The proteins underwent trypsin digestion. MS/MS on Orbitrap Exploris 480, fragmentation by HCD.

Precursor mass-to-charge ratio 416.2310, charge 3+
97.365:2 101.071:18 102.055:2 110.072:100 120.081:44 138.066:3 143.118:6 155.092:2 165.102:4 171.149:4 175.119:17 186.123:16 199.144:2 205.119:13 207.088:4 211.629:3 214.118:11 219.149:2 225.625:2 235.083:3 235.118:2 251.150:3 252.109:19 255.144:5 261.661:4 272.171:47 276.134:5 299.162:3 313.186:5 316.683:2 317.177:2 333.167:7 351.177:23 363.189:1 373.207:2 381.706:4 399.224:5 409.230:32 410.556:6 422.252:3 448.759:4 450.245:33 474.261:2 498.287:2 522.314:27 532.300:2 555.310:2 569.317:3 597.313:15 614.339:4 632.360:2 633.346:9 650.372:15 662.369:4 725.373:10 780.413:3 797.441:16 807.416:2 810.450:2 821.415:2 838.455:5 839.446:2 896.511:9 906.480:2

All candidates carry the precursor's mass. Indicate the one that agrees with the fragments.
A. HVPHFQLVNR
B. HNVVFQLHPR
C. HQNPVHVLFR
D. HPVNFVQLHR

B (HNVVFQLHPR). Matched b and y ions: 2 for A, 22 for B, 2 for C and 3 for D.

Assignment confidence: near certain
Fragment annotation:
101.07 → immonium Q
110.07 → immonium H
120.08 → immonium F
171.15 → int. VV-CO
175.12 → y1
186.12 → int. NV-CO
199.14 → int. VV
205.12 → y3^2
214.12 → int. NV
225.63 → b4^2
235.08 → b2-NH3
235.12 → int. HP
251.15 → int. LH
252.11 → b2
255.14 → y2-NH3
261.66 → y4^2
272.17 → y2
276.13 → int. FQ
299.16 → b5^2
313.19 → int. NVV
317.18 → y5-NH3^2
333.17 → b3-H2O
351.18 → b3
363.19 → b6^2
399.22 → y6^2
409.23 → y3
410.56 → p-NH3^3
422.25 → a4
448.76 → y7^2
450.25 → b4
498.29 → y8^2
522.31 → y4
555.31 → y9^2
569.32 → a5
597.31 → b5
633.35 → y5-NH3
650.37 → y5
725.37 → b6
780.41 → y6-NH3
797.44 → y6
838.46 → b7
896.51 → y7